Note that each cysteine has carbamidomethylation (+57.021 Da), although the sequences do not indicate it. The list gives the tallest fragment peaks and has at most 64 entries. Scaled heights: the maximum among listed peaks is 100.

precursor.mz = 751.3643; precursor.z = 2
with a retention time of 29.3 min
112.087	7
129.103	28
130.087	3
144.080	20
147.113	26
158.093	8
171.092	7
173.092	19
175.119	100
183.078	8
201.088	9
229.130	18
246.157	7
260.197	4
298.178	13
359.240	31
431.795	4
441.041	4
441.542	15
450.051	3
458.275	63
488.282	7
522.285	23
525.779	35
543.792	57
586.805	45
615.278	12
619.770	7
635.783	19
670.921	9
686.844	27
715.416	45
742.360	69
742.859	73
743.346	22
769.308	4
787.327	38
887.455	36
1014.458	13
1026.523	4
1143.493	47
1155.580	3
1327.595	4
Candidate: EAEERGDQVEIAR [99%]
Chemical formula: C60H100N20O25; Theoretical neutral mass: 1500.7168 Da; Intensity explained: 66%; Bonds covered: 10 of 12; Protein: Phospholipid-transporting ATPase 3 (ALA3, Q9XIE6); Position in protein: 743-755; Taxon: Arabidopsis thaliana
Annotation:
175.119 y1
742.859 precursor-17^2
742.360 precursor-18^2
1143.493 b10
586.805 y10^2
715.416 y6
787.327 b7
887.455 y8
359.240 y3
686.844 y12^2
522.285 y9^2
173.092 a2
229.130 y2-17
1014.458 b9
615.278 b5
201.088 b2
183.078 b2-18
158.093 y1-17
112.087 immonium R-17
488.282 y4
246.157 y2
1026.523 y9-17
1327.595 b12
769.308 b7-18
1155.580 y10-17

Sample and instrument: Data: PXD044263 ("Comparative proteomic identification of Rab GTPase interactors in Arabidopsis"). The sample comes from Arabidopsis thaliana. The study sought candidate interactors of post-Golgi Rab GTPases in Arabidopsis roots. GFP-tagged RAB-A5c, RAB-A2a and RAB-G3f were pulled down with anti-GFP beads from crosslinked microsomes, with untagged wild-type Col-0 plants as control, about three replicates per line. Interactor lists were ranked by comparing the proteomes. Experimental condition: strain: Col-0; material: roots; treatment: naphthyl acetic acid; dose: 5 µM; time: 3 days after treatment (17 days growth); medium: 0.3x Murashige and Skoog, 1% sucrose, liquid; extract: anti-GFP co-immunoprecipitation of crosslinked microsomes. The protein sample was treated with trypsin for digestion. Analysis was carried out on Q Exactive.